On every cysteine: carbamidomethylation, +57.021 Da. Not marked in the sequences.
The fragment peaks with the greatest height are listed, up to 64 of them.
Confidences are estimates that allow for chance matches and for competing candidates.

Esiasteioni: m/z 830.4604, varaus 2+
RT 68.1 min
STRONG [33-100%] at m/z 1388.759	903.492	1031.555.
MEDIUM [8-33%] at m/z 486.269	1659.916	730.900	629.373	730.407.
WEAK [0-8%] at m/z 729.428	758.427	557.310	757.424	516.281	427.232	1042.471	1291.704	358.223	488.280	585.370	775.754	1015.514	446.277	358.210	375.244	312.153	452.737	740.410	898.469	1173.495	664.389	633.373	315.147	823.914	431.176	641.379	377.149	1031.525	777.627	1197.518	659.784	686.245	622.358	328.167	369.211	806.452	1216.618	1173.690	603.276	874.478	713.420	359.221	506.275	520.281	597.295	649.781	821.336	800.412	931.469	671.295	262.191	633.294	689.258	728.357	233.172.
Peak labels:
  806.452 y(8)
  903.492 y(9)
  1031.555 y(10)
  1291.704 y(12)
  1388.759 y(13)
  730.407 y(14)^2
  369.211 b(4)
  516.281 b(5)
  629.373 b(6)
  757.424 b(7)
  358.210 y(3)-NH3
  740.410 b(7)-NH3
  729.428 a(7)
  1659.916 precursor
  486.269 PFLQ internal
Possible peptides: {"SLAPFLQPSSLGSLSR": "high, 90%"}
Molecular formula: C74H122N20O23
Calculated mass: 1658.8992 Da
Backbone bonds with an ion: 7 of 15
Protein match: Uncharacterized protein (CHLRE_03g145787v5, A8J2Z3)
Position in protein: 60-75
Organism: Chlamydomonas reinhardtii

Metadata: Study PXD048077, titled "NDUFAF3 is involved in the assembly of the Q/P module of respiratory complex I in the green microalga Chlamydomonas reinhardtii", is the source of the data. Organism of origin: Chlamydomonas reinhardtii. Purified mitochondria lysed in DDM/Triton buffer; FLAG or Protein G (anti-TYKY) immunoprecipitation; eluates reduced, alkylated, trypsin digested; nanoElute 2 on Aurora C18 column, 70 min gradient, TIMS-TOF Pro 2, DDA. Experimental condition: material: purified mitochondria; extract: immunoprecipitation eluate. Digestion protease: trypsin. Data were collected on Q Exactive.